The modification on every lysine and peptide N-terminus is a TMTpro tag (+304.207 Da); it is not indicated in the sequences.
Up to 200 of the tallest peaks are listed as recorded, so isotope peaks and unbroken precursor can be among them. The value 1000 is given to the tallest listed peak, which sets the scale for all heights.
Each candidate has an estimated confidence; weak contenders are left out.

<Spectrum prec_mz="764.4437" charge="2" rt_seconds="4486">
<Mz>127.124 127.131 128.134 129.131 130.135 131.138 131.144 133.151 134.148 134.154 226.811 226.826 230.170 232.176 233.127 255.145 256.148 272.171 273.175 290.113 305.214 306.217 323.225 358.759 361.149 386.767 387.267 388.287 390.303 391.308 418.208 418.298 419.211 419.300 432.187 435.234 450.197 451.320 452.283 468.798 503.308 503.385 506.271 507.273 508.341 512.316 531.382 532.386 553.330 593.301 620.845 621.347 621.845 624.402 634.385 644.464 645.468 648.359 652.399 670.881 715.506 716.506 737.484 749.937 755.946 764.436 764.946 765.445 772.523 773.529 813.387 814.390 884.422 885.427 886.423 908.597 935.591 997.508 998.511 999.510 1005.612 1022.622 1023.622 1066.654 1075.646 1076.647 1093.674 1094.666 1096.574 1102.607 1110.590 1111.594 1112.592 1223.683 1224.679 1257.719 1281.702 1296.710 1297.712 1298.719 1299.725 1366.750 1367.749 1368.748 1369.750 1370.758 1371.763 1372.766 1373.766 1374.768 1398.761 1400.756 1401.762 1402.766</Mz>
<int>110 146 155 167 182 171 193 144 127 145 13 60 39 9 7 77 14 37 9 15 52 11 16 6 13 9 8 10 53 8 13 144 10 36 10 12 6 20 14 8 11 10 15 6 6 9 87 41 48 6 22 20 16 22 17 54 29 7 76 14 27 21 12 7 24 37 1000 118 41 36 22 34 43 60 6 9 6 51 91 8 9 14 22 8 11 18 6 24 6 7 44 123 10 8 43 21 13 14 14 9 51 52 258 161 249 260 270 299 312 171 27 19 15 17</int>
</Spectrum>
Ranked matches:
* LIIAGYSAYPR, probability 0.99
Modifications: only the fixed ones | Molecular formula: C66[13C]7H115N15[15N]2O18 | Mass error: -3.5 ppm | Backbone bonds with an ion: 9 of 10 | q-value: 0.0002 | Measured neutral mass: 1526.873 Da
Fragment matches:
reporter ion	127.124
reporter ion	127.131
reporter ion	128.134
reporter ion	129.131
reporter ion	130.135
reporter ion	131.138
reporter ion	131.144
reporter ion	133.151
reporter ion	134.148
reporter ion	134.154
y2-NH3	255.145
y2-NH3 isotope	256.148
y2	272.171
y2 isotope	273.175
whole tag	305.214
whole tag isotope	306.217
a1	390.303
a1 isotope	391.308
y3-NH3	418.208
b1	418.298
b1 isotope	419.300
y3	435.234
a2	503.385
y4	506.271
y4 isotope	507.273
b2	531.382
b2 isotope	532.386
y5	593.301
b3	644.464
b3 isotope	645.468
b4	715.506
b4 isotope	716.506
b5	772.523
b5 isotope	773.529
y7	813.387
y8	884.422
b6	935.591
y9	997.508
b7	1022.622
b8-H2O	1075.646
y10	1110.590

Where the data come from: Organism: Bdellovibrio bacteriovorus HD100. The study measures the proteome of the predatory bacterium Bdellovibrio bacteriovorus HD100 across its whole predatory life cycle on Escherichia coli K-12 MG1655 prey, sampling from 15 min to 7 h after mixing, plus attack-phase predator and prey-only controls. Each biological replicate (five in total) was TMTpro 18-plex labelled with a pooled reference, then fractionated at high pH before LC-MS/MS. The proteins were cleaved with trypsin. The experiment used Orbitrap Fusion Lumos as its mass spectrometer.